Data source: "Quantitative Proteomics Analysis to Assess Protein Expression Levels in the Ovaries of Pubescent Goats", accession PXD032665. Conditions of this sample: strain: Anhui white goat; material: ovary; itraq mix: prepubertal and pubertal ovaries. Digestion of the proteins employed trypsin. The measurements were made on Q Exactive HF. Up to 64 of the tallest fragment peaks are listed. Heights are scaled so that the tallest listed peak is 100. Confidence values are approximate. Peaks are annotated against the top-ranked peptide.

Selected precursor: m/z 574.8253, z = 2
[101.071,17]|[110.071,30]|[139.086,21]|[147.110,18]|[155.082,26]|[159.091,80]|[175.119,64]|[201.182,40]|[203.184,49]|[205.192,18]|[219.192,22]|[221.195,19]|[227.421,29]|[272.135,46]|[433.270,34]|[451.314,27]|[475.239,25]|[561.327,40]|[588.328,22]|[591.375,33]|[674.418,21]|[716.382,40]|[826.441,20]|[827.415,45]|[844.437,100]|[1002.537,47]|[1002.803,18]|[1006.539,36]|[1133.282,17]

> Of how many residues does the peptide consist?
Residue count: 7.

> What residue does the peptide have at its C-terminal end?
R, arginine.

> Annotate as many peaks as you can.
175.12,y1
475.24,y3
588.33,y4
716.38,y6
433.27,b1
561.33,b3
674.42,b4
272.14,y2-NH3
101.07,Imm-Q
159.09,Imm-W

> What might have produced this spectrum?
(itraq8)-QGALWNR 85%